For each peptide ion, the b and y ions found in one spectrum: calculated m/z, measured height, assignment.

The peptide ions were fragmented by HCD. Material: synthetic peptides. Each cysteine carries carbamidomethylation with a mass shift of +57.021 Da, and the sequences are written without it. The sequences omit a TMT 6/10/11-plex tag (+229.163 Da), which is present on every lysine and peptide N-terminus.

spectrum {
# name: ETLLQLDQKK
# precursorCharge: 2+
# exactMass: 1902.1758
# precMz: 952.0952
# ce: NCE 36
|m/z|интенсивность (%)|отнесение|
|:-:|:-:|:-:|
|359.213|47|b1+|
|376.276|87|y1+|
|460.260|43|b2+|
|545.355|21|y5++|
|573.345|69|b3+|
|665.927|7|y7++|
|686.429|56|b4+|
|722.469|7|y8++|
|733.534|22|y2+|
|764.461|14|b9++|
|772.992|19|y9++|
|814.487|53|b5+|
|861.592|100|y3+|
|927.571|18|b6+|
|976.619|35|y4+|
|1042.598|69|b7+|
|1089.703|37|y5+|
|1170.657|9|b8+|
|1217.762|40|y6+|
|1330.846|31|y7+|
|1443.930|11|y8+|
|1527.915|9|b9+|
|1544.978|14|y9+|
}

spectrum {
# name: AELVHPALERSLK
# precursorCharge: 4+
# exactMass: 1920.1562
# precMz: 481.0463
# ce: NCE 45
|m/z|интенсивность (%)|отнесение|
|:-:|:-:|:-:|
|301.207|20|b1+|
|366.750|5|y4++|
|376.276|33|y1+|
|390.234|1|b5++|
|430.250|100|b2+|
|474.279|1|b7++|
|487.813|6|y6++|
|489.360|8|y2+|
|523.332|15|y7++|
|543.334|77|b3+|
|571.858|26|y8++|
|576.392|13|y3+|
|640.388|3|y9++|
|642.402|27|b4+|
|673.393|19|b10++|
|779.461|2|b5+|
|1142.709|1|y8+|
}

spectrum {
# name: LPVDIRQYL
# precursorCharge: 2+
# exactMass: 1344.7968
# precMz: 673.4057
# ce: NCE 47
|m/z|интенсивность (%)|отнесение|
|:-:|:-:|:-:|
|132.102|9|y1+|
|295.165|6|y2+|
|343.254|100|b1+|
|423.224|2|y3+|
|440.307|9|b2+|
|462.297|4|b6++|
|539.375|10|b3+|
|579.325|52|y4+|
|654.402|55|b4+|
|692.409|69|y5+|
|767.486|4|b5+|
|807.436|3|y6+|
|1003.557|8|y8+|
}

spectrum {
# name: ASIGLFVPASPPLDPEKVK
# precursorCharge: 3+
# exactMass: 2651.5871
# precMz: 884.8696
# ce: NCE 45
|m/z|интенсивность (%)|отнесение|
|:-:|:-:|:-:|
|301.207|21|b1+|
|376.276|21|y1+|
|388.239|41|b2+|
|416.805|4|y3++|
|475.344|11|y2+|
|481.326|2|y4++|
|501.323|22|b3+|
|529.852|33|y5++|
|558.345|95|b4+|
|587.366|2|y6++|
|671.429|100|b5+|
|692.434|3|y8++|
|740.961|2|y9++|
|818.497|68|b6+|
|832.602|8|y3+|
|917.566|20|b7+|
|961.645|3|y4+|
|1058.697|34|y5+|
|1085.656|1|b9+|
|1173.724|3|y6+|
|1383.861|2|y8+|
|1480.914|1|y9+|
}

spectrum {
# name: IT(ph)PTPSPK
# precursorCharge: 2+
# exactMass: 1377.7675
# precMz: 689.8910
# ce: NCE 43
|m/z|интенсивность (%)|отнесение|
|:-:|:-:|:-:|
|329.210|1|y4++|
|343.254|32|b1+|
|376.276|14|y1+|
|428.260|1|y6++|
|473.328|100|y2+|
|524.268|2|b2+|
|560.361|10|y3+|
|657.413|56|y4+|
|758.461|6|y5+|
|855.514|14|y6+|
}